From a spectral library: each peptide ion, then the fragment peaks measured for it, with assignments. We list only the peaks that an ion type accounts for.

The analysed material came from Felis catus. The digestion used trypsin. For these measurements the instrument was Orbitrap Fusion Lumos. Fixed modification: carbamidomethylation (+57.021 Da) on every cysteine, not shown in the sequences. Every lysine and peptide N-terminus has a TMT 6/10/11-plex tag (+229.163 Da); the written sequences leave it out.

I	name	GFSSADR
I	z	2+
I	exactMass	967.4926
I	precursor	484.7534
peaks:
112.0865	10% imm. R-NH3
158.0919	15% y1-NH3
175.1183	100% y1
230.1695	29% cleaved tag
273.1187	16% y2-NH3
287.1910	10% b1
406.2642	7% a2
434.2590	11% b2
475.7472	19% p-H2O++
493.2957	5% a3
521.2910	15% b3
535.2460	6% y5
580.3276	8% a4
590.3121	10% b4-H2O
608.3226	34% b4
651.3643	14% a5
679.3591	25% b5
682.3135	8% y6
794.3844	82% b6
//
Estimated confidence: confident